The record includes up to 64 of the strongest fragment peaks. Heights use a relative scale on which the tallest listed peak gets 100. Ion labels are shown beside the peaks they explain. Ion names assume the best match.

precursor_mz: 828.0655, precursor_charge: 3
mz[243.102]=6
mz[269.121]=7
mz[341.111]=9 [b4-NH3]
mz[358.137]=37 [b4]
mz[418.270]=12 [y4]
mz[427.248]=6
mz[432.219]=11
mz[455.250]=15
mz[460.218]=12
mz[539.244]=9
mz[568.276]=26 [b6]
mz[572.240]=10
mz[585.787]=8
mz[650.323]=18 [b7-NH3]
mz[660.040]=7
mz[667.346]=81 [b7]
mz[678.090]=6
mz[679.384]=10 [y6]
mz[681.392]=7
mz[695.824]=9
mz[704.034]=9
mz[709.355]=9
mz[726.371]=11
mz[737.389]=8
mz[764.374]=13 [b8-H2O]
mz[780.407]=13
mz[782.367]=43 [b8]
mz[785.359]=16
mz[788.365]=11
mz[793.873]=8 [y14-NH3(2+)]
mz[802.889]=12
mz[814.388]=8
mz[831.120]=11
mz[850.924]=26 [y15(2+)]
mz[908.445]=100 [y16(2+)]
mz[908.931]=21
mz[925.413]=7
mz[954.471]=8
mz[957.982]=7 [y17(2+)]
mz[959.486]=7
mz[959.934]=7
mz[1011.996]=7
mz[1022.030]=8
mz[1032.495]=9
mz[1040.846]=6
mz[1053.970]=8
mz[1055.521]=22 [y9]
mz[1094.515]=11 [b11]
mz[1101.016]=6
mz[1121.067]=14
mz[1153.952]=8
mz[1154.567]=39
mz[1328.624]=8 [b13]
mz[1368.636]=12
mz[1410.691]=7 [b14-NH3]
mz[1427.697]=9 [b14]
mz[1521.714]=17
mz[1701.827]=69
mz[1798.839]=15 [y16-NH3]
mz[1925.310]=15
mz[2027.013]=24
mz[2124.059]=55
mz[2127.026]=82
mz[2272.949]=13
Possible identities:
- GNADPIVDPSQFSVM[+15.9949]QTNFGITK | 90%
Mods: oxidation on M15 | Molecular formula: C108H168N28O37S | Calculated mass: 2481.1846 Da | Bonds covered: 9 of 22 | Protein match: Cytochrome c (SAMN05444388_108134, A0A1M5RGK7) | Location: 91-113 | Precursor neutral mass: 2481.175 Da

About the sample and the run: The sample under study is from Flavobacterium johnsoniae. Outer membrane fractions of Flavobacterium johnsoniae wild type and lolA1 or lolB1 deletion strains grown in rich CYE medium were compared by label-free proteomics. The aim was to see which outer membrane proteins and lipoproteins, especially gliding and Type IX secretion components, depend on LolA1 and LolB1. Digestion protease: trypsin. Recorded on timsTOF Pro.